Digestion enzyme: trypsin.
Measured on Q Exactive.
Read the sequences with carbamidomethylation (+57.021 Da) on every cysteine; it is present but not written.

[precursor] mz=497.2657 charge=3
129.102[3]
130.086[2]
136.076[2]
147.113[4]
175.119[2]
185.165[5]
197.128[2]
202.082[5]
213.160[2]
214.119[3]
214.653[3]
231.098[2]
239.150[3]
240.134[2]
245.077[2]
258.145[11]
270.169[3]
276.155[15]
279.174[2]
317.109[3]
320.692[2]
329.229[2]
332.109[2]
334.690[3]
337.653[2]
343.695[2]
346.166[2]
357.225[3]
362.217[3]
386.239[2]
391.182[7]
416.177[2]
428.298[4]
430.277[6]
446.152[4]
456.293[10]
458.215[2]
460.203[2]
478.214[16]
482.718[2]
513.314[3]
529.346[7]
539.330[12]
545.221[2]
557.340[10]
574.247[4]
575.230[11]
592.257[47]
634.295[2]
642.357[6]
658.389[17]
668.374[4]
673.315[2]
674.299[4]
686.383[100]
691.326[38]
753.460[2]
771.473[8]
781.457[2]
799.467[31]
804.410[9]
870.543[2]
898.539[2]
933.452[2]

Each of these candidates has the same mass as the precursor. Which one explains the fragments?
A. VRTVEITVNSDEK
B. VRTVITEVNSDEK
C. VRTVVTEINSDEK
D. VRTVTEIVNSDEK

D
Matched b and y ions per candidate: 11 for A, 11 for B, 8 for C and 17 for D.

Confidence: 99%
Peak assignments: y1 at 147.113, y2 at 276.155, y3 at 391.182, y4 at 478.214, y5 at 592.257, y6 at 691.326, y6 2+ at 346.166, y7 at 804.410, y8 at 933.452, b3 at 357.225, b4 at 456.293, b5 at 557.340, b5 2+ at 279.174, b6 at 686.383, b6 2+ at 343.695, b7 at 799.467, b8 at 898.539, y1-H2O at 129.102, y1-NH3 at 130.086, y2-H2O at 258.145, y4-H2O at 460.203, y4-NH3 2+ at 231.098, y5-H2O at 574.247, y5-NH3 at 575.230, y6-H2O at 673.315, y6-NH3 at 674.299, y6-NH3 2+ at 337.653, b2-NH3 at 239.150, b5-H2O at 539.330, b5-H2O 2+ at 270.169, b6-H2O at 668.374, b6-H2O 2+ at 334.690, b7-H2O at 781.457, a3 at 329.229, a4 at 428.298, a5 at 529.346, a6 at 658.389, a7 at 771.473, a8 at 870.543, int. IV-CO at 185.165, int. NS at 202.082, int. IV at 213.160, int. VN at 214.119, int. DE at 245.077, int. NSD at 317.109, int. SDE at 332.109, int. VNSD at 416.177, int. NSDE at 446.152